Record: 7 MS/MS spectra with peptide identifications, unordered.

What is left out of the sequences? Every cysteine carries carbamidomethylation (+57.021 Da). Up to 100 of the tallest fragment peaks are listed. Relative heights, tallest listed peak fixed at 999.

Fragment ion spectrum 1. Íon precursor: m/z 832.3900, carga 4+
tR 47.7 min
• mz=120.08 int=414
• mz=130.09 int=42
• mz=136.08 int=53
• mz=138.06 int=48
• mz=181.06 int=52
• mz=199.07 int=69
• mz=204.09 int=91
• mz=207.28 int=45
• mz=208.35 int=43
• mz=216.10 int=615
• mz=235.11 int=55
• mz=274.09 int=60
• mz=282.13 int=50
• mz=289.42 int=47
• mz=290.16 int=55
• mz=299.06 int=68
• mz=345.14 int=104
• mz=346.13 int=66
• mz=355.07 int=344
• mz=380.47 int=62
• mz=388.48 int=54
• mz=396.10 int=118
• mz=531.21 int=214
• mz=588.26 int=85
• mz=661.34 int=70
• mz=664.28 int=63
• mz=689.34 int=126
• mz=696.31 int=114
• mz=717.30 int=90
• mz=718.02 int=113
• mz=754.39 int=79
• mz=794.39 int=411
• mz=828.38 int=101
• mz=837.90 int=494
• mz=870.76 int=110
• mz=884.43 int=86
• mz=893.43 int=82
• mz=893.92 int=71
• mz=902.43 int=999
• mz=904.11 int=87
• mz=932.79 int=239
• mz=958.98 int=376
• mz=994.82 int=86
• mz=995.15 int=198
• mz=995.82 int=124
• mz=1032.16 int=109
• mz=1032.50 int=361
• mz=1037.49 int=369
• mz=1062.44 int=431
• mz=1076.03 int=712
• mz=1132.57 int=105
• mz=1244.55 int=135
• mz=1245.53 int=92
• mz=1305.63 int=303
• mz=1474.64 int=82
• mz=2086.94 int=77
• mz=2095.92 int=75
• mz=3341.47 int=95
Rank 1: SQEGESVTEDISFLESPNPENKDYEEPKK via the M+1 peak
Confidence: 0.90
Cleavages seen: 11 of 28
Fragment annotation:
- immonium F, 120.08
- y1-NH3, 130.09
- immonium Y, 136.08
- b2-NH3, 199.07
- b2, 216.10
- internal-SF, 235.11
- b3, 345.14
- internal-TED, 346.13
- b5, 531.21
- b7, 717.30
- y13^2, 794.39
- y14^2, 837.90
- y15-H2O^2, 893.43
- y15-NH3^2, 893.92
- y15^2, 902.43
- y16^2, 958.98
- y17^2, 1032.50
- y27^3, 1037.49
- b10, 1062.44
- y18^2, 1076.03
- y19^2, 1132.57
- b12-H2O, 1244.55
- b12-NH3, 1245.53

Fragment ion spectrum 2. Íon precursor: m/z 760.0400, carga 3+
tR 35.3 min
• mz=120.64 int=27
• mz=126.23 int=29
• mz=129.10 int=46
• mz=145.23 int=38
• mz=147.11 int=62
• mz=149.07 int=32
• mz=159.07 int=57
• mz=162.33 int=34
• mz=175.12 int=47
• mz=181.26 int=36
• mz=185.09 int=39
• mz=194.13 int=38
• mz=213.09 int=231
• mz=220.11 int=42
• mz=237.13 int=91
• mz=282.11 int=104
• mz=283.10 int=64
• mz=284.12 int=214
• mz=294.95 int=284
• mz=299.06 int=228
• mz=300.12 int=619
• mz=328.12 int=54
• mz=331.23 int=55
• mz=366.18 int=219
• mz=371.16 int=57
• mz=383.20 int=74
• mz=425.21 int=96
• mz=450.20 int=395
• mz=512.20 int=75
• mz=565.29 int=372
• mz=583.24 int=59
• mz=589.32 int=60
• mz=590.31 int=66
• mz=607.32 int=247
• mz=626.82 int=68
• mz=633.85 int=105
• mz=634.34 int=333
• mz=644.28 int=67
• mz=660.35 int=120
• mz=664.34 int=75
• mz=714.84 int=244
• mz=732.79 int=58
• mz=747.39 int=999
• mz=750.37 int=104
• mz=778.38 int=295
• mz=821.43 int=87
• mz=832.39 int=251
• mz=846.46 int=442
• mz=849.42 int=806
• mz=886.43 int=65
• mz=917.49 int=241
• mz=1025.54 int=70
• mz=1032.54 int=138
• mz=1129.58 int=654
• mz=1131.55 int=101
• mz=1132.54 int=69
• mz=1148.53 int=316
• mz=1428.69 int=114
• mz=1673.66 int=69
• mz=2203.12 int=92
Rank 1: VHELQGNAPSDPDAVSAEEALK via the M+1 peak
Confidence: 0.90
Cleavages seen: 15 of 21
Fragment annotation:
- y1-H2O, 129.10
- y1, 147.11
- internal-PS, 185.09
- internal-DP, 213.09
- b2, 237.13
- internal-PSD-H2O, 282.11
- internal-PDA, 284.12
- internal-PSD, 300.12
- internal-DPD, 328.12
- y3, 331.23
- b3, 366.18
- internal-APSD, 371.16
- b8^2, 425.21
- internal-PSDPD, 512.20
- y11^2, 565.29
- internal-PSDPDA, 583.24
- y5, 589.32
- b5, 607.32
- y6, 660.35
- b6, 664.34
- y14^2, 714.84
- y7, 747.39
- y15^2, 750.37
- b7, 778.38
- a8, 821.43
- b8-NH3, 832.39
- y8, 846.46
- b8, 849.42
- y9, 917.49
- y10, 1032.54
- y11, 1129.58
- b11, 1148.53
- y14, 1428.69

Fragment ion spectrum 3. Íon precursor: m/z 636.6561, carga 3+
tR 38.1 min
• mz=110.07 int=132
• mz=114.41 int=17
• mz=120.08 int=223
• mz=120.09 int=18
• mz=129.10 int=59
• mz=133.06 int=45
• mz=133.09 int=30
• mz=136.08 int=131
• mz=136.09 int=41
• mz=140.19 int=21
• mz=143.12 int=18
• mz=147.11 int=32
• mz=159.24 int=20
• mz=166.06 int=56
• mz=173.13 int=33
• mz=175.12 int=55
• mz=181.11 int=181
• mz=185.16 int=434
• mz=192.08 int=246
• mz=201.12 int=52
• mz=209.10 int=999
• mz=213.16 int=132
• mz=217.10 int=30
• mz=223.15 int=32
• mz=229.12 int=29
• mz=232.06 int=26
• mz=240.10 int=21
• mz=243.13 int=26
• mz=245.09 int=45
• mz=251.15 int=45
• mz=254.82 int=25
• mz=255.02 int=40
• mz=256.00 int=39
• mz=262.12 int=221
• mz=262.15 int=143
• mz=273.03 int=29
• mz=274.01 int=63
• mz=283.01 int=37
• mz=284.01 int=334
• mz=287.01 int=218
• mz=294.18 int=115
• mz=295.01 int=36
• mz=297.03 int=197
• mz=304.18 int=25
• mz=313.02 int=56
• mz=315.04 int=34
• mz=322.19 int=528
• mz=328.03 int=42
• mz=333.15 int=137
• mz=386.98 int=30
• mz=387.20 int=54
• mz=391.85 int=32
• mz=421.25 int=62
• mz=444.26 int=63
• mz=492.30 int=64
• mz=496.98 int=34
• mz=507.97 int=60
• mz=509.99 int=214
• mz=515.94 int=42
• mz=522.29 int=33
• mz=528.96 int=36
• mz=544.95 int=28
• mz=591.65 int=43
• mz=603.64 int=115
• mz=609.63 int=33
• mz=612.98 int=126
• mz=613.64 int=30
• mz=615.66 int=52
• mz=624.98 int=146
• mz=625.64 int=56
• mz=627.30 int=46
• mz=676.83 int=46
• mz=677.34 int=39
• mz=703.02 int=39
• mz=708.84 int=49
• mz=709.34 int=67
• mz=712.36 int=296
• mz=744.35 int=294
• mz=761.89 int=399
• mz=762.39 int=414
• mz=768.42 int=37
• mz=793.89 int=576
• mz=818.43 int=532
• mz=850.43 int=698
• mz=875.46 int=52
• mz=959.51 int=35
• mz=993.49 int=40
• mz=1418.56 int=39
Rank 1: AHLVAVFNEYQRM[+15.9949]TGR
Confidence: 0.90
Error: -0.4 ppm; Cleavages seen: 6 of 15
Fragment annotation:
- immonium H, 110.07
- immonium F, 120.08
- immonium Y, 136.08
- y1, 175.12
- a2, 181.11
- b2, 209.10
- b3-H2O, 304.18
- b3, 322.19
- b4, 421.25
- b5, 492.30
- y15^3, 612.98
- y11^2, 708.84
- y12-CH4SO^2, 712.36
- y12^2, 744.35
- y13-CH4SO^2, 761.89
- y13-CH4SO^2 isotope, 762.39
- y13^2, 793.89
- y14-CH4SO^2, 818.43
- y14^2, 850.43

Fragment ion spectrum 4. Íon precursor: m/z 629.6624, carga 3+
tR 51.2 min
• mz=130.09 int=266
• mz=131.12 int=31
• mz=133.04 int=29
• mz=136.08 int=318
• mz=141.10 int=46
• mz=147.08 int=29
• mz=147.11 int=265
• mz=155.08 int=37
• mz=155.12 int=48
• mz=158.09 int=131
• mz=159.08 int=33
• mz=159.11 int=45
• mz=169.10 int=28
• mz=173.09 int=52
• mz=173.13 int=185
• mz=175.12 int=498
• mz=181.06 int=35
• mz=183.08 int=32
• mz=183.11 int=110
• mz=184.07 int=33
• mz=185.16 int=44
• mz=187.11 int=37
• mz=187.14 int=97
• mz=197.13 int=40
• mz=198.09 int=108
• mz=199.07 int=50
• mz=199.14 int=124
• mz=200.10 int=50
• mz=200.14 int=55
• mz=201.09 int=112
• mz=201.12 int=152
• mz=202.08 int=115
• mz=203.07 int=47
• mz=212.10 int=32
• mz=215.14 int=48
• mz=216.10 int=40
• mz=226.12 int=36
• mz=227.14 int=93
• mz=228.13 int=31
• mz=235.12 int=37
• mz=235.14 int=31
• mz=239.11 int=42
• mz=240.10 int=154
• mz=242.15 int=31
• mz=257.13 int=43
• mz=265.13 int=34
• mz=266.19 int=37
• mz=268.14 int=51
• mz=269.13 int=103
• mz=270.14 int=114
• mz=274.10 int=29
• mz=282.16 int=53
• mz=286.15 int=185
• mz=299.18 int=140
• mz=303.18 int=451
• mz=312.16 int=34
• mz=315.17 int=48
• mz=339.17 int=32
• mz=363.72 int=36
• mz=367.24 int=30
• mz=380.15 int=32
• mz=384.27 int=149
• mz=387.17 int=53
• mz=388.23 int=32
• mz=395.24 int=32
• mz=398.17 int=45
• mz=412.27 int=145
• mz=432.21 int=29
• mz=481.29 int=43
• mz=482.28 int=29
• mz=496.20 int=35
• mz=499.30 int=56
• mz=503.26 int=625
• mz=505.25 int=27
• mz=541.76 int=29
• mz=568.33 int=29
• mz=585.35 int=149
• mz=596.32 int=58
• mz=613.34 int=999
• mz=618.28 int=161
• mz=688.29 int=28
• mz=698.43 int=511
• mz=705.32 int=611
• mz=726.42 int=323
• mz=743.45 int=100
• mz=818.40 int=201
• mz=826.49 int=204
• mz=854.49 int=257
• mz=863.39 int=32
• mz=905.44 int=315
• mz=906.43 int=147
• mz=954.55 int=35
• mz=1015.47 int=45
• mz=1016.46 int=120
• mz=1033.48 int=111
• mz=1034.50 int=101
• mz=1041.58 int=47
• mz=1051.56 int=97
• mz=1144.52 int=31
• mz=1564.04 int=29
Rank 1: [+42.0106]-KQISNLQQSISDAEQR
Confidence: 0.90
Error: +8.5 ppm; Cleavages seen: 12 of 15
Fragment annotation:
- y1-NH3, 158.09
- internal-AE-CO, 173.09
- internal-IS-CO, 173.13
- y1, 175.12
- internal-AE-H2O, 183.08
- internal-IS-H2O, 183.11
- internal-SN-H2O, 184.07
- internal-QS-H2O, 198.09
- internal-NL-CO, 200.14
- internal-AE, 201.09
- internal-IS, 201.12
- internal-SN, 202.08
- internal-SD, 203.07
- internal-QS, 216.10
- internal-NL, 228.13
- internal-QI, 242.15
- internal-QQ, 257.13
- internal-SDA, 274.10
- y2-NH3, 286.15
- y2, 303.18
- internal-ISN, 315.17
- b6^2, 363.72
- y3, 432.21
- b4, 499.30
- y4, 503.26
- b5, 613.34
- y5, 618.28
- y6-NH3, 688.29
- y6, 705.32
- b6, 726.42
- y7, 818.40
- b7, 854.49
- y8, 905.44
- y9-H2O, 1015.47
- y9-NH3, 1016.46
- y9, 1033.48
- b9-H2O, 1051.56
- y10-NH3, 1144.52

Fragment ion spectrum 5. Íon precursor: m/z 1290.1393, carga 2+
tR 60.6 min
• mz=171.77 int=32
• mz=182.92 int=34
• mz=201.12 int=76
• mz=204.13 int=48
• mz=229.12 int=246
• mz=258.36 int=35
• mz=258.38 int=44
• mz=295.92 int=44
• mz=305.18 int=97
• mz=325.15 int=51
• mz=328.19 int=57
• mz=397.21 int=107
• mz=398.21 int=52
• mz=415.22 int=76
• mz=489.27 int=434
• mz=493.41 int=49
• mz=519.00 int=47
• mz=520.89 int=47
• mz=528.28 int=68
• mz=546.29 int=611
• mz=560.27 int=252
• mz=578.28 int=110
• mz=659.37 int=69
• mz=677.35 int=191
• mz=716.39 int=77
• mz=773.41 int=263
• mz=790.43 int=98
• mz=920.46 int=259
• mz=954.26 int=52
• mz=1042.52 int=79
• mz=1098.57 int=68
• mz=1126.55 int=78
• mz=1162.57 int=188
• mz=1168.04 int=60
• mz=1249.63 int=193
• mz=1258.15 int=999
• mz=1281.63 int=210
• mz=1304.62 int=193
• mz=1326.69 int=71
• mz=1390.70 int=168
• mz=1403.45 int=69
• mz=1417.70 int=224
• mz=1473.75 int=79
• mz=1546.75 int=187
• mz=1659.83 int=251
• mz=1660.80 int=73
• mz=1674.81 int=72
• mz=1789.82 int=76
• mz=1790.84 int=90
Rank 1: DIVSYVIDHFDIEIM[+15.9949]GGLGPSTGK
Confidence: 0.99
Error: +0.6 ppm; Cleavages seen: 20 of 23
Fragment annotation:
- a2, 201.12
- y2, 204.13
- b2, 229.12
- y3, 305.18
- b3, 328.19
- b4-H2O, 397.21
- b4, 415.22
- y5, 489.27
- y6-H2O, 528.28
- y6, 546.29
- b5-H2O, 560.27
- b5, 578.28
- y7, 659.37
- b6, 677.35
- y8, 716.39
- y9, 773.41
- b7, 790.43
- y10, 920.46
- b9, 1042.52
- y12-CH4SO, 1098.57
- y21^2, 1126.55
- y12, 1162.57
- prec-NH3^2, 1281.63
- b11, 1304.62
- y14-CH4SO, 1326.69
- y14, 1390.70
- b12, 1417.70
- y15-CH4SO, 1473.75
- b13, 1546.75
- b14, 1659.83
- y16, 1674.81
- y17, 1789.82

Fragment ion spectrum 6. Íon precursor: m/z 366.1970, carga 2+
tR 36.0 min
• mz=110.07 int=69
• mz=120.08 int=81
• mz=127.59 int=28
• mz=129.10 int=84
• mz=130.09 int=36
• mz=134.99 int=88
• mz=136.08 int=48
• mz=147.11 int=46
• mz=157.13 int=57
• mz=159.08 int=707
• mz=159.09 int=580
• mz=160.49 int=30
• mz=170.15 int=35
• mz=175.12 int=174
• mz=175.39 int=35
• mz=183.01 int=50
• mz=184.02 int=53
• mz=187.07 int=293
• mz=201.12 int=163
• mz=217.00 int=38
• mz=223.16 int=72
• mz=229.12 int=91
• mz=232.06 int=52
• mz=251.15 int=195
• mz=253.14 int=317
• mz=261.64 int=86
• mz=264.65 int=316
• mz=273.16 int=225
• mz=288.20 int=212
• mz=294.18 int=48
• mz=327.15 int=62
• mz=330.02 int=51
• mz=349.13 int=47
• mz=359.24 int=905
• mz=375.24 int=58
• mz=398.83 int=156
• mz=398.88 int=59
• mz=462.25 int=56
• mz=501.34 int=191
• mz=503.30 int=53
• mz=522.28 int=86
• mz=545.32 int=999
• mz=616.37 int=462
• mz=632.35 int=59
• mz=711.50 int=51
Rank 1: DAWAIR
Confidence: 0.98
Error: +4.4 ppm; Cleavages seen: 4 of 5
Fragment annotation:
- a2, 159.08
- immonium W, 159.09
- y1, 175.12
- b2, 187.07
- y4-NH3^2, 264.65
- y4^2, 273.16
- y2, 288.20
- y3, 359.24
- y4, 545.32

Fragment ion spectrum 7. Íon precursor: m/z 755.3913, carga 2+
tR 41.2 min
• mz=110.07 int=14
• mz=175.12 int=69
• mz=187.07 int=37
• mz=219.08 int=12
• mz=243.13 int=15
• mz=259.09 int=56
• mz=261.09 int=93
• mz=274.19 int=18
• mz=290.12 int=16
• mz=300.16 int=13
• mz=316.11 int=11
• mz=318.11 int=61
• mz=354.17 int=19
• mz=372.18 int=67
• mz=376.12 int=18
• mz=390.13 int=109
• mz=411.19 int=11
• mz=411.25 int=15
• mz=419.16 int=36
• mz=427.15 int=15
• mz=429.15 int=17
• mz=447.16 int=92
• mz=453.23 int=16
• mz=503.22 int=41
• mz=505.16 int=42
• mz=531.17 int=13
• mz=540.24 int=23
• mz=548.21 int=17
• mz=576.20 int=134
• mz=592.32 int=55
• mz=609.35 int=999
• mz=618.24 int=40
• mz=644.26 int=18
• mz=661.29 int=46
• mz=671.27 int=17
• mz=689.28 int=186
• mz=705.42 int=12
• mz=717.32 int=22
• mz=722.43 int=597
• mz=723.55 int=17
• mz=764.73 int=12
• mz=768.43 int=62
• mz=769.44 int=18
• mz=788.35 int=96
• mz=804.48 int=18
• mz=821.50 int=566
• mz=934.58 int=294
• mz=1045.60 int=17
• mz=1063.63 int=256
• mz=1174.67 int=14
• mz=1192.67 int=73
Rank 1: ADMEELVIPTHVR
Confidence: 0.99
Error: +1.5 ppm; Cleavages seen: 10 of 12
Fragment annotation:
- immonium H, 110.07
- y1, 175.12
- b2, 187.07
- internal-EL, 243.13
- internal-EE, 259.09
- internal-ME, 261.09
- y2, 274.19
- a3, 290.12
- b3, 318.11
- internal-EEL-H2O, 354.17
- internal-EEL, 372.18
- internal-DME, 376.12
- internal-MEE, 390.13
- y3, 411.25
- a4, 419.16
- b4-H2O, 429.15
- b4, 447.16
- internal-MEEL, 503.22
- internal-DMEE, 505.16
- a5, 548.21
- b5, 576.20
- y5-NH3, 592.32
- y5, 609.35
- a6, 661.29
- b6-H2O, 671.27
- b6, 689.28
- y6, 722.43
- b7, 788.35
- y7-NH3, 804.48
- y7, 821.50
- y8, 934.58
- y9, 1063.63
- y10, 1192.67

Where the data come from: The material is from Homo sapiens. For digestion, trypsin was used. Which fragmentation method? HCD.